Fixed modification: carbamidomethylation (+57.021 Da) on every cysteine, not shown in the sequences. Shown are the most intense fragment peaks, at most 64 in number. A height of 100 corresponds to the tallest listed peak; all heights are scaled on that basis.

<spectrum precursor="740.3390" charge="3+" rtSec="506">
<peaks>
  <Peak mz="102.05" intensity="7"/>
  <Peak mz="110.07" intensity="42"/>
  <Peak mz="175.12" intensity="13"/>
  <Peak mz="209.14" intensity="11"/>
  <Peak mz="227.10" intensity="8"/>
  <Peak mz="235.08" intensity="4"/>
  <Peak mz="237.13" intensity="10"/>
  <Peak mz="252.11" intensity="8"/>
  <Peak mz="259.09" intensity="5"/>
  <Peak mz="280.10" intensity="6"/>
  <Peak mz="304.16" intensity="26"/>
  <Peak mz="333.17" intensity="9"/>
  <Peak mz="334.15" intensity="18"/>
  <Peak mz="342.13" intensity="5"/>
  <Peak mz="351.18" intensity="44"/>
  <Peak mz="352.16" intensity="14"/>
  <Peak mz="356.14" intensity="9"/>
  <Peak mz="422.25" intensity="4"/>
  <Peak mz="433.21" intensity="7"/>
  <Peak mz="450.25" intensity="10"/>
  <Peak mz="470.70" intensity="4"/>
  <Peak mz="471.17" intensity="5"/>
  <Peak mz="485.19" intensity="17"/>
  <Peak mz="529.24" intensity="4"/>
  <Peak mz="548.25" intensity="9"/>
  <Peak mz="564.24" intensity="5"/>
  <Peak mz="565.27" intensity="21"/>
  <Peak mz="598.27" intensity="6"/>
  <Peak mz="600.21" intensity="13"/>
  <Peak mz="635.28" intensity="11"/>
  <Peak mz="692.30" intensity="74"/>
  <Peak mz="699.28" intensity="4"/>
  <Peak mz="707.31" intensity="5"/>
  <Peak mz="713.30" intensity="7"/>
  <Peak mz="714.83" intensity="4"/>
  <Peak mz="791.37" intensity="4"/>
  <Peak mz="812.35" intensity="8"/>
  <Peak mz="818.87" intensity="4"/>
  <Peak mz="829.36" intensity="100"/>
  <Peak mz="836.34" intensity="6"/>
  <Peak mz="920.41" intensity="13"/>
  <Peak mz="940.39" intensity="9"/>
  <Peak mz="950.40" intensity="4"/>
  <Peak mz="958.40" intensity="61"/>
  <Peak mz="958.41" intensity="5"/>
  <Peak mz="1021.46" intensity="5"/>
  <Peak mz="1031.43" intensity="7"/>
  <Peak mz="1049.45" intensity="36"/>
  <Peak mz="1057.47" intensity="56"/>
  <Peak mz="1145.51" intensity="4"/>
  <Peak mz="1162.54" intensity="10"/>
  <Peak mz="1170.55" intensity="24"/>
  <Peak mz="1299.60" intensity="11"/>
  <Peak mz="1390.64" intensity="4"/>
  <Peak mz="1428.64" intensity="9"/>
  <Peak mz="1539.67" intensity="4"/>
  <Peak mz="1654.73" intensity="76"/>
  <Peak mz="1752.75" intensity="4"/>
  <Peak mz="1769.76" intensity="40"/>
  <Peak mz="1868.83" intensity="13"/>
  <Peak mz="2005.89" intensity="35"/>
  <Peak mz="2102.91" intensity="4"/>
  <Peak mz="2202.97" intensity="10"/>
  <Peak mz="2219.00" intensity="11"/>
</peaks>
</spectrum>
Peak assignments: 175.12 is y1 +R | 304.16 is y2 +E | 564.24 is y4 +ME | 635.28 is y5 +A | 692.30 is y6 +G | 829.36 is y7 +H | 958.40 is y8 +E | 1057.47 is y9 +V | 529.24 is y9^2 | 1170.55 is y10 +I | 1299.60 is y11 +E | 1428.64 is y12 +E | 714.83 is y12^2 | 1654.73 is y14 +PE | 1769.76 is y15 +D | 1868.83 is y16 +V | 2005.89 is y17 +H | 707.31 is y18^3 +N | 351.18 is b3 +VNH | 450.25 is b4 +V | 565.27 is b5 +D | 791.37 is b7 +PE | 920.41 is b8 +E | 1049.45 is b9 +E | 1162.54 is b10 +I | 1390.64 is b12 +VE | 940.39 is y8-18 | 470.70 is y8-18^2 | 1539.67 is y13-18 | 818.87 is y14-18^2 | 1752.75 is y15-17 | 2102.91 is y18-17 | 333.17 is b3-18 | 334.15 is b3-17 | 548.25 is b5-17 | 1031.43 is b9-18 | 1145.51 is b10-17 | 422.25 is a4 | 1021.46 is a9 | 2219.00 is prec | 209.14 is int(HV-28) | 227.10 is int(PE) | 237.13 is int(HV) | 252.11 is int(NH) | 259.09 is int(EE) | 342.13 is int(DPE) | 352.16 is int(HVD) | 356.14 is int(PEE) | 471.17 is int(DPEE) | 485.19 is int(PEEE) | 598.27 is int(PEEEI) | 102.05 is immonium E | 110.07 is immonium H
Likeliest peptide: VNHVDPEEEIVEHGAMEER, almost certain, 99%
Modifications: none
Elemental formula: C92H143N27O35S
Explained intensity: 93%
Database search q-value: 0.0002
Neutral mass: 2217.995 Da
Residues whose order the peaks leave open: P6-E7, M16-E17

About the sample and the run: Cleavage enzyme: trypsin. Source instrument: Orbitrap Fusion Lumos.